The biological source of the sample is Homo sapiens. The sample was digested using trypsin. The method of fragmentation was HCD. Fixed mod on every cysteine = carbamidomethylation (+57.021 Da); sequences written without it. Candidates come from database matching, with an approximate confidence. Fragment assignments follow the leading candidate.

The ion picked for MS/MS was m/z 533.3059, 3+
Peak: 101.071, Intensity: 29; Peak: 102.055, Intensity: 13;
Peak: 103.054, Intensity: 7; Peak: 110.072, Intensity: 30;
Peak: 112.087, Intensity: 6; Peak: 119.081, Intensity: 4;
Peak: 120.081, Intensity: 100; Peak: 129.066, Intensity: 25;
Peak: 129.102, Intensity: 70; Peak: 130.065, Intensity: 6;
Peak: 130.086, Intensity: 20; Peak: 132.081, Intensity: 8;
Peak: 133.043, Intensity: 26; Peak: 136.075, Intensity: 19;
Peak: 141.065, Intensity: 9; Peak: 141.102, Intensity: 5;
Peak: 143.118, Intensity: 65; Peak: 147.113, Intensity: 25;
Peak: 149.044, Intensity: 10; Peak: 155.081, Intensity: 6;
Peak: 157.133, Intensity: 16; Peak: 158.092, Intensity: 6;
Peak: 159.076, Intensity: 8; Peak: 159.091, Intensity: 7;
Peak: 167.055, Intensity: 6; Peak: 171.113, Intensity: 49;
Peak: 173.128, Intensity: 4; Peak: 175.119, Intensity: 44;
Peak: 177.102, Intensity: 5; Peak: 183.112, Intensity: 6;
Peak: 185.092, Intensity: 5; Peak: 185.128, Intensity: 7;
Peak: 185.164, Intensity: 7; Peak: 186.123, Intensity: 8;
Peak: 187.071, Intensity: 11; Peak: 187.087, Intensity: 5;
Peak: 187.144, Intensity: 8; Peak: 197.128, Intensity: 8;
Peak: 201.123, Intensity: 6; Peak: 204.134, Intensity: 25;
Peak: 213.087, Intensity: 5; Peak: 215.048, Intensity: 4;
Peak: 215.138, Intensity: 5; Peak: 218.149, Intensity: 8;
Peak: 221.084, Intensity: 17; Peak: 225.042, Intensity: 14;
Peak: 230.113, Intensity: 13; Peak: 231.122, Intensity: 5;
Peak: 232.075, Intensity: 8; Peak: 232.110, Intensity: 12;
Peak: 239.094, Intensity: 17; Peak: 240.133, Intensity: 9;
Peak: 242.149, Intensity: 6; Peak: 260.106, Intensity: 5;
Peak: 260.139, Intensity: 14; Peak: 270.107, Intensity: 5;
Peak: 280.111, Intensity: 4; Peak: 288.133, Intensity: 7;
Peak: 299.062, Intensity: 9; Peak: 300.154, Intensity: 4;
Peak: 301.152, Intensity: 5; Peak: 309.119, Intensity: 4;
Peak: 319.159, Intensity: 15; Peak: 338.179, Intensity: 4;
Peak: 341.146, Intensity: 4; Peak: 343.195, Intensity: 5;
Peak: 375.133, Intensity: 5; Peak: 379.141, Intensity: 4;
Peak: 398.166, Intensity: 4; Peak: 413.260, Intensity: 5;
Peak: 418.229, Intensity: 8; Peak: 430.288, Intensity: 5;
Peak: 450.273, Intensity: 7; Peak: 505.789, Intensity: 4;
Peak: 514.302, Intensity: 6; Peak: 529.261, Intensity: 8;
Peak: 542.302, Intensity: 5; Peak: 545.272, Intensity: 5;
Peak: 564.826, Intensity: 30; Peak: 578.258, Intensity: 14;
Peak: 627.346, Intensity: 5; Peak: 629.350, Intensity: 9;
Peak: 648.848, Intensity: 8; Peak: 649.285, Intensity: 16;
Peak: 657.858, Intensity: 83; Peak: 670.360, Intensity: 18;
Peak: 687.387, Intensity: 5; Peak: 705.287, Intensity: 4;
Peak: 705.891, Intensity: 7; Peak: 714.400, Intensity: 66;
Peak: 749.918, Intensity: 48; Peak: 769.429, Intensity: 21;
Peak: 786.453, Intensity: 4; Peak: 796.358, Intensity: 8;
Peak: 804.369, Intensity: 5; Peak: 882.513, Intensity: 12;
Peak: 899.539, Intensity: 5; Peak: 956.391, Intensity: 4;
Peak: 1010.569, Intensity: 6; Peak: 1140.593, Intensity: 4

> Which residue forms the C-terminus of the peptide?
Arginine, written R.

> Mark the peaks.
immonium Q = 101.07, immonium E = 102.06, immonium R-NH3 = 112.09, a2 = 143.12, y1-NH3 = 158.09, b2 = 171.11, y1 = 175.12, internal ALG = 242.15, internal LGE = 300.15, internal TQL = 343.20, y3-NH3 = 413.26, y3 = 430.29, y7²⁺ = 450.27, y8-NH3²⁺ = 505.79, y8²⁺ = 514.30, y4-NH3 = 542.30, y9²⁺ = 564.83, y10²⁺ = 629.35, y11-H2O²⁺ = 648.85, y11²⁺ = 657.86, y5-NH3 = 670.36, y5 = 687.39, y12-NH3²⁺ = 705.89, y12²⁺ = 714.40, y13²⁺ = 749.92, y6-NH3 = 769.43, y6 = 786.45, y7-NH3 = 882.51, y7 = 899.54, y8-NH3 = 1010.57

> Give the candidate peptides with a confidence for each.
VALGETQLVQEVRR (99%)